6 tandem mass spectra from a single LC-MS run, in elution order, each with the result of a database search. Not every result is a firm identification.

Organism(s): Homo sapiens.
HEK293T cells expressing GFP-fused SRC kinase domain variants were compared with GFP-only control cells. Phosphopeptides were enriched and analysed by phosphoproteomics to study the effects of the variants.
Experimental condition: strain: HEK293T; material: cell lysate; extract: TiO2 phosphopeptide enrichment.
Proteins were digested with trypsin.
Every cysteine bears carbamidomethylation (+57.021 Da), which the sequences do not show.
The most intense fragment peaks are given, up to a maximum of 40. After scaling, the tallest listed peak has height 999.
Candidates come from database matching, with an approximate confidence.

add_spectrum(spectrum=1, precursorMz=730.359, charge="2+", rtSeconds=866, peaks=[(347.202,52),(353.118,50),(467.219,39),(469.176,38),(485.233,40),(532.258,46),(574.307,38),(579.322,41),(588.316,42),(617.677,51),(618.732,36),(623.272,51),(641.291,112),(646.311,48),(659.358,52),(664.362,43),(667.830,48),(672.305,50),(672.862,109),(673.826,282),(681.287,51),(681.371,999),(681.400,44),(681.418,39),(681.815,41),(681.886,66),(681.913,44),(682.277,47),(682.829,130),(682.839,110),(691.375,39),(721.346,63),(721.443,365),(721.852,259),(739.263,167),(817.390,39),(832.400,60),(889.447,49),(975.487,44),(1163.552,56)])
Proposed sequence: APQTSSS(ph)PPPVRR (80%); alternatively APQTSS(ph)SPPPVRR (5%)
These differ only in where the modification sits.
Peak labels for the first candidate:
ion	m/z
precursor-H3PO4²⁺	681.37
y6	721.44
b7	739.26
b7-H3PO4	641.29
precursor-H2O²⁺	721.35
y10	1163.55
y11²⁺	646.31
b5	485.23
b5-H2O	467.22

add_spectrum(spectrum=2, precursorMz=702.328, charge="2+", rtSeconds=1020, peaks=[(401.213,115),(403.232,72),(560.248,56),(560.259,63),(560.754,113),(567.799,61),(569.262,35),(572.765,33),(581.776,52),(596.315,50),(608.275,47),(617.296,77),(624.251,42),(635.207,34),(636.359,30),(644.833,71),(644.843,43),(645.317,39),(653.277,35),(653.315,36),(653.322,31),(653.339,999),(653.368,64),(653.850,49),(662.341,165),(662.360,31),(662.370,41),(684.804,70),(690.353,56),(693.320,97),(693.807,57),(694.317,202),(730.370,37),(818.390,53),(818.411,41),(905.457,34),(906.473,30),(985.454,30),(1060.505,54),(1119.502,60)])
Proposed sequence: NGLPGSRPGS(ph)PER (75%); alternatively NGLPGS(ph)RPGSPER (15%)
These differ only in where the modification sits.
Peak labels for the first candidate:
ion	m/z
precursor-H3PO4²⁺	653.34
y3	401.21
precursor-H2O²⁺	693.32
y11-H3PO4²⁺	567.80
y10	1119.50
precursor-NH3²⁺	693.81
y10²⁺	560.25
y12-H3PO4²⁺	596.32
y11-NH3²⁺	608.28
b9-H2O	818.41
b10-H3PO4	905.46

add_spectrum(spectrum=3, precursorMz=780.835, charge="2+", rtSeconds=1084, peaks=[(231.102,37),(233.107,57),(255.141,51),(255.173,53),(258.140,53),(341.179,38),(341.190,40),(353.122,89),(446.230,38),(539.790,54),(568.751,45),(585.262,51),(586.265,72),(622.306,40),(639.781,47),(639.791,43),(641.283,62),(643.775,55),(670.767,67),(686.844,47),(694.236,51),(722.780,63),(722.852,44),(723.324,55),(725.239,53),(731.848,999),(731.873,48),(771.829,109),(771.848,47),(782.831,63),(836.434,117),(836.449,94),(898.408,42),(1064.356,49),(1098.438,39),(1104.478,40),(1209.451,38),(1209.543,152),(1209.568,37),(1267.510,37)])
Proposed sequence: KGS(ph)PCDTLASSTEK (60%)
Peak labels:
ion	m/z
precursor-H3PO4²⁺	731.85
y8	836.43
precursor-H2O²⁺	771.83
b3	353.12
y2-H2O	258.14
b6	725.24
b3-H3PO4	255.14
y6	622.31
y4-H2O	446.23
b12-H2O	1267.51

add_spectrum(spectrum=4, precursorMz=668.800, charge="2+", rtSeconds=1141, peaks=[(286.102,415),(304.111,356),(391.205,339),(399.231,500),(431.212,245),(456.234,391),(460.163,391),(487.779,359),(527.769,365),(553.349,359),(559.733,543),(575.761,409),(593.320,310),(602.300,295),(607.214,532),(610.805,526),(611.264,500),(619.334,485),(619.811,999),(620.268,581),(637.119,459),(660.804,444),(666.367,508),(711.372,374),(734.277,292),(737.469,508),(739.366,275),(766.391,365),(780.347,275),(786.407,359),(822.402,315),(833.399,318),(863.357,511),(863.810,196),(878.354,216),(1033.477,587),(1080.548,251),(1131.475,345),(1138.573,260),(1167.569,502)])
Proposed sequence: TSDISS(ph)PIGSHR (80%); alternatively TSDIS(ph)SPIGSHR (5%)
These differ only in where the modification sits.
Peak labels for the first candidate:
ion	m/z
precursor-H3PO4²⁺	619.81
y9	1033.48
b8-H2O	863.36
y6	666.37
b3-H2O	286.10
y4	456.23
b3	304.11
y10-NH3	1131.48

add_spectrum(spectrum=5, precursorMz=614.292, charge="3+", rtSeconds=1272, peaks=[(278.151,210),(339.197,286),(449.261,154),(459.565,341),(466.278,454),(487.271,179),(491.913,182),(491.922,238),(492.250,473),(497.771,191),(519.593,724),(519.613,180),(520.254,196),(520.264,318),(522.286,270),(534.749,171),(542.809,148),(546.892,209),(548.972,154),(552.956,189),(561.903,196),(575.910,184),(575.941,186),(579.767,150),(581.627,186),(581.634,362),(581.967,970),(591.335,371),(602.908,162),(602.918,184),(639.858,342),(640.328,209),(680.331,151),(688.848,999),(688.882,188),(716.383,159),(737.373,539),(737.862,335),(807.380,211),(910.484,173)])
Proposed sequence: S(ph)VTPPPPPRGQT(ph)PPPR (65%); alternatively SVT(ph)PPPPPRGQT(ph)PPPR (25%)
These differ only in where the modification sits.
Peak labels for the first candidate:
ion	m/z
y12²⁺	688.85
y13²⁺	737.37
y4	466.28
y11-H3PO4²⁺	591.34
y12-H3PO4²⁺	639.86
y11²⁺	640.33
precursor-H3PO4³⁺	581.63
y13³⁺	491.91
y9-NH3²⁺	534.75
y12-NH3²⁺	680.33
y10-H3PO4²⁺	542.81

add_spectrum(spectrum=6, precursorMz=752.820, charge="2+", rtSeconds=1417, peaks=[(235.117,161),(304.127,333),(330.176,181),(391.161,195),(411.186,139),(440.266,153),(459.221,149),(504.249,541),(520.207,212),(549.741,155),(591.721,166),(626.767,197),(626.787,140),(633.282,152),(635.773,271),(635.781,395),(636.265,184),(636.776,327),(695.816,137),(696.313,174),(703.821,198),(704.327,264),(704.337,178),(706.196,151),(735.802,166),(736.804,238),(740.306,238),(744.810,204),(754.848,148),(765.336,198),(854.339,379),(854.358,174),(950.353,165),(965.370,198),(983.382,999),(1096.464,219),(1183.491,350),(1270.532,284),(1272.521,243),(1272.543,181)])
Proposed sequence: FSSSIENSDS(ph)PVR (98%)
PTMs: phosphorylation on S10 | Elemental formula: C59H94N17O27P | Calculated mass: 1503.6243 Da | Cleavages seen: 6 of 12 | Residues whose order the peaks leave open: F1-S2, S8-R13
Peak labels:
ion	m/z
y8	983.38
b5-H2O	504.25
y7	854.34
y10	1183.49
b3-H2O	304.13
y11	1270.53
y11²⁺	635.77
precursor-H3PO4²⁺ M+1	704.33
y6	740.31
y9	1096.46
precursor-H3PO4²⁺	703.82
b7	765.34
y8-H2O	965.37
y11-H2O²⁺	626.77
b4-H2O	391.16
y4-H3PO4	440.27
b6-H2O	633.28